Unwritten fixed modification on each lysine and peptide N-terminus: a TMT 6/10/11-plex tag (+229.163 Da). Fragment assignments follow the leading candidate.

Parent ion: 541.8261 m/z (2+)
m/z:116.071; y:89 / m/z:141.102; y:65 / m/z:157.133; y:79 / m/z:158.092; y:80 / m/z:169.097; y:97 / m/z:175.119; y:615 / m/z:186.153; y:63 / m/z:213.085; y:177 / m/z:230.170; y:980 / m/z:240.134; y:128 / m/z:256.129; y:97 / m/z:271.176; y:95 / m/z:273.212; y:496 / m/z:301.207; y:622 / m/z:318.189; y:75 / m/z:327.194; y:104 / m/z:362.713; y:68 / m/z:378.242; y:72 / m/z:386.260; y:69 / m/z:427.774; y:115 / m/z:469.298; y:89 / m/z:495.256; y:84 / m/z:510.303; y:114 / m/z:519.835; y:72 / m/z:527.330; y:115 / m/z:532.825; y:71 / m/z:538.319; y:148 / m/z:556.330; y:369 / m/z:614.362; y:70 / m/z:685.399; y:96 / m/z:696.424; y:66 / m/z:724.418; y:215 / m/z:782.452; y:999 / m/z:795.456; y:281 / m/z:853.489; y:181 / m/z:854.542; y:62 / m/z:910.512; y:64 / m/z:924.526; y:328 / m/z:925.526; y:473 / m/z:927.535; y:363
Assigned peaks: 141.102 internal-PA-CO, 158.092 y1-NH3, 169.097 internal-PA, 175.119 y1, 230.170 intact tag, 240.134 internal-PAA, 256.129 internal-PAS, 271.176 y2-NH3, 273.212 a1, 301.207 b1, 469.298 b3, 495.256 internal-PASPAA, 510.303 y5-NH3, 527.330 y5, 532.825 precursor-H2O(2+), 538.319 b4-H2O, 556.330 b4, 614.362 y6, 685.399 y7, 696.424 a6, 724.418 b6, 782.452 y8, 795.456 b7
Suggested sequence: APASPAAIR
Estimated confidence: almost certain, 99%
Alternatives: none close
Modifications: only the fixed ones
Molecular formula: C45[13C]4H84N13[15N]O13
Monoisotopic mass: 1081.6447 Da
Error: -6.5 ppm
Share of listed intensity explained: 71%
From protein: Cullin associated and neddylation dissociated 2 (putative) (CAND2, A0A3Q2HDN1)
Residues: 227-235
Residues whose order the peaks leave open: P5-A6

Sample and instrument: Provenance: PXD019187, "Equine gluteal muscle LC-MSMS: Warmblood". Organism of origin: Equus caballus. The sample: strain: Warmblood; material: gluteus medius muscle; mixed groups: myofibrillar myopathy and control horses in one TMT10 set; extract: RIPA buffer protein extract, tryptic peptides. The digesting enzyme was trypsin. Mass spectrometer: Q Exactive HF.